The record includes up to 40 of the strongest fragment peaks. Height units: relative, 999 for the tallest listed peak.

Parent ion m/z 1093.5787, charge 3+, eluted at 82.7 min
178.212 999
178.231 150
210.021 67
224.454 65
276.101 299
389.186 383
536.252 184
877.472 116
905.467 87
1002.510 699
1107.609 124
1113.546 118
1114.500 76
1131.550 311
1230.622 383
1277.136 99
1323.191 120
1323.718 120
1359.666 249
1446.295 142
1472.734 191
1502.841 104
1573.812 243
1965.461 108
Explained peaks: [(905.467, "y8"), (1002.510, "y9 +P"), (1131.550, "y10 +E"), (1230.622, "y11 +V"), (1359.666, "y12 +E"), (1472.734, "y13 +L"), (1573.812, "y14 +T"), (877.472, "b8"), (1113.546, "y10-H2O"), (276.101, "internal M(+15.99)Q"), (389.186, "internal M(+15.99)QI"), (536.252, "internal M(+15.99)QIF")]
Interpretation: GGM(+15.99)QIFVKTLTGK(+114.04)TITLEVEPSDTIENVK
Conf.: 55%
Close rivals: GGM(+15.99)QIFVK(+114.04)TLTGKTITLEVEPSDTIENVK [30%]
Too few site-determining ions to place the modification firmly.

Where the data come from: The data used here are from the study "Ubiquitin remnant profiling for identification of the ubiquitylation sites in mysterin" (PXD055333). The specimen is from Homo sapiens. The proteins had been digested by trypsin. Acquisition details: instrument Orbitrap Fusion Lumos, fragmentation HCD.